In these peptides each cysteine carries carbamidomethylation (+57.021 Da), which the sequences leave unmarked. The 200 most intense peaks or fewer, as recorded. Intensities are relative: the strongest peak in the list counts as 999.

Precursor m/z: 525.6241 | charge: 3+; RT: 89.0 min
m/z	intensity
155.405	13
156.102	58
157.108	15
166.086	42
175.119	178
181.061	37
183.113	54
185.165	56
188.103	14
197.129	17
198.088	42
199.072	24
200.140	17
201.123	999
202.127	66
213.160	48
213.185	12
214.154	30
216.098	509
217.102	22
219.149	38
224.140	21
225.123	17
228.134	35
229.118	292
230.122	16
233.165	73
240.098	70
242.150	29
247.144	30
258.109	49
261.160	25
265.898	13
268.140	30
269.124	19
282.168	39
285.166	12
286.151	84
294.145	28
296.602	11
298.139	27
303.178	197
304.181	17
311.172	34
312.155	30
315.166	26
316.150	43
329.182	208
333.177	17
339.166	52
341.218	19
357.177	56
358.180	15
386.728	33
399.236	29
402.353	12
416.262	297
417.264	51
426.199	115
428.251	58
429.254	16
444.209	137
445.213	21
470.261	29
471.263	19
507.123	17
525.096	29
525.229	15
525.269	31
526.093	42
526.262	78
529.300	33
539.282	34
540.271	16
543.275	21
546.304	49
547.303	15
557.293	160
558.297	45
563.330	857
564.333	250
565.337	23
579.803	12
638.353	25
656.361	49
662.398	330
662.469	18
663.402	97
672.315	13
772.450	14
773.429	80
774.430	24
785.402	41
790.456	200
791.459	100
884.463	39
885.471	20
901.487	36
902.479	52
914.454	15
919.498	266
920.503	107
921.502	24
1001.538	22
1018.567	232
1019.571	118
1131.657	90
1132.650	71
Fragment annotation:
- y1-H2O, 157.108
- y1, 175.119
- int. IV-CO, 185.165
- int. SQ-CO, 188.103
- int. SQ-H2O, 198.088
- int. QV-CO, 200.140
- a2, 201.123
- a2+i, 202.127
- int. IV, 213.160
- int. QI-CO, 214.154
- int. SQ, 216.098
- int. SQ+i, 217.102
- int. VF-CO, 219.149
- int. QV, 228.134
- b2, 229.118
- b2+i, 230.122
- int. FI-CO, 233.165
- int. EQ-H2O, 240.098
- int. QI, 242.150
- int. VF, 247.144
- int. EQ, 258.109
- int. FI, 261.160
- y4(2+), 282.168
- y2-H2O, 285.166
- y2-NH3, 286.151
- b3-H2O, 298.139
- y2, 303.178
- y2+i, 304.181
- int. ISQ-H2O, 311.172
- b3, 316.150
- int. ISQ, 329.182
- int. VEQ-H2O, 339.166
- int. QIV, 341.218
- int. VEQ, 357.177
- int. VEQ+i, 358.180
- y3-NH3, 399.236
- y3, 416.262
- y3+i, 417.264
- b4-H2O, 426.199
- int. SQIV, 428.251
- int. SQIV+i, 429.254
- b4, 444.209
- b4+i, 445.213
- int. QIVE, 470.261
- int. QIVE+i, 471.263
- a5, 529.300
- b5-H2O, 539.282
- b5-NH3, 540.271
- y4-NH3, 546.304
- y4-NH3+i, 547.303
- b5, 557.293
- b5+i, 558.297
- y4, 563.330
- y4+i, 564.333
- y4+2i, 565.337
- b6-H2O, 638.353
- b6, 656.361
- y5, 662.398
- y5+i, 663.402
- y6-NH3, 773.429
- y6-NH3+i, 774.430
- b7, 785.402
- y6, 790.456
- y6+i, 791.459
- y7-H2O, 901.487
- y7-NH3, 902.479
- y7, 919.498
- y7+i, 920.503
- y7+2i, 921.502
- y8-NH3, 1001.538
- y8, 1018.567
- y8+i, 1019.571
- y9, 1131.657
Best hit: DISQIVEQVFIQR
Probability correct: 99%
Modified residues: none; Chemical formula: C70H115N19O22; Calculated mass: 1573.8464 Da; Share of listed intensity explained: 89%; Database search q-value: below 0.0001; Source protein: Hydroxylamine reductase, putative (EHI_004600, A0A8U0WP49); Protein positions: 83-95; Neutral mass: 1573.850 Da; Order taken from the database: D1-I2

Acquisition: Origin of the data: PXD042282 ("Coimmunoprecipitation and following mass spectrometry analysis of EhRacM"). Species of origin: Entamoeba histolytica HM-1:IMSS. Sample conditions: strain: HM-1:IMSS; material: trophozoites; genotype: empty vector (pEhEx-HA mock); treatment: DSP crosslinking; medium: BIS medium; extract: anti-HA co-immunoprecipitation eluate. For digestion, trypsin was used. Instrument used: Orbitrap Fusion Lumos.